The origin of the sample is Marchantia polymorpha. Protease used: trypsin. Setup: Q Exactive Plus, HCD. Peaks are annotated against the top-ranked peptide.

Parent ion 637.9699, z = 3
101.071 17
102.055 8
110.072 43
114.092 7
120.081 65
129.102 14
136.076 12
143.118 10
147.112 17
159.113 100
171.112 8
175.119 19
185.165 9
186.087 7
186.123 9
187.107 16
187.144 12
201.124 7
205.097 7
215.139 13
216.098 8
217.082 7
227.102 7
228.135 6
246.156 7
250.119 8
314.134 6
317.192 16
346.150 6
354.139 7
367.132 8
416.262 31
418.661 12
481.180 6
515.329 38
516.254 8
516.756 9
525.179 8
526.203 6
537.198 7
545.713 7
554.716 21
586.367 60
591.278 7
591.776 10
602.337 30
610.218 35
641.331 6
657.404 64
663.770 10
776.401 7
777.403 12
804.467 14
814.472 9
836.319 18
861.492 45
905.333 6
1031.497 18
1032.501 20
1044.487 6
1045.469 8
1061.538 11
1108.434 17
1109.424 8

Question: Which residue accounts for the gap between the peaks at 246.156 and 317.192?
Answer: With a residue mass of 71.037, alanine (A) matches the gap of 71.036.

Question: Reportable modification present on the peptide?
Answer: Yes, specifically deamidation on N1.

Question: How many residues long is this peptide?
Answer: It has 19 residues.

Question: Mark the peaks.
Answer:
y1 +R: 175.119
y2 +A: 246.156
y3 +A: 317.192
y4 +V: 416.262
y5 +V: 515.329
y6 +A: 586.367
y7 +A: 657.404
y8 +F: 804.467
y9 +G: 861.492
b4: 367.132
b5 +N: 481.180
b6 +E: 610.218
b7^2 +P: 354.139
b8 +E: 836.319
b8^2: 418.661
b10^2 +SQ: 526.203
b11 +G: 1108.434
b11^2: 554.716
b13^2 +FA: 663.770
b9-H2O: 905.333
b11-H2O^2: 545.713
int AV-CO: 143.118
int AV: 171.112
int QG: 186.087
int GF: 205.097
int SQ: 216.098
int ES: 217.082
int EP: 227.102
int PES: 314.134
imm Q: 101.071
imm E: 102.055
imm H: 110.072
imm F: 120.081

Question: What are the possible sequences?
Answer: N(deam)GGHNEPESQGFAAVVAAR
How sure: 0.95

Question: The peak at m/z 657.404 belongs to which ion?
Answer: The ion observed at m/z 657.404 is y7. It represents the last 7 residues (AAVVAAR), charge 1+.

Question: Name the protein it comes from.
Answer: tRNA pseudouridine(55) synthase (AXG93_3037s1060, A0A176WMS7), residues 234 to 252 (shared; other genes: 1).

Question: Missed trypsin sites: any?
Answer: None.